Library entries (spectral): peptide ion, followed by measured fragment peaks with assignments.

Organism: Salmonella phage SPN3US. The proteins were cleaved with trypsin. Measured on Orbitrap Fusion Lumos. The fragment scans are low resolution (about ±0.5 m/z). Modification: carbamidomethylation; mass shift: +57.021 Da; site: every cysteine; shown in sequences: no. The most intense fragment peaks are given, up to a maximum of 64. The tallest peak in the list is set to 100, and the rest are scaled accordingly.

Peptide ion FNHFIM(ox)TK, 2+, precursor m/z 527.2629
110.0 69 Imm-H
120.2 69
129.0 67 y1-H2O
130.1 20
147.1 51 y1
169.2 15
175.1 12
196.1 12
197.2 14
214.1 16
217.1 27
224.1 14
235.0 15
245.1 27 b2-NH3
248.1 21 y2
251.2 15
252.0 13
261.2 18
262.0 22 b2
285.2 20
301.2 14
331.1 12
342.9 10
353.3 16
355.3 10
364.8 45
371.3 17
380.0 10
381.2 28 b3-H2O
382.1 26
395.2 39 y3
396.7 100 y6^2+
398.2 10
399.1 45 b3
408.2 10
413.3 10
414.2 12
421.6 20
427.8 19
444.3 21
445.2 14
453.7 29 y7^2+
459.3 11
477.7 13
484.3 10
486.6 31
490.3 11
495.3 30
499.2 10
501.2 17
508.2 45 y4
509.4 52
518.4 85 precursor-H2O^2+
546.3 17 b4
547.3 10
553.3 11
591.3 40
642.2 10
654.5 10
655.3 54 y5
659.2 15 b5
728.3 35
792.4 31 y6
812.3 28
Estimated confidence: 0.99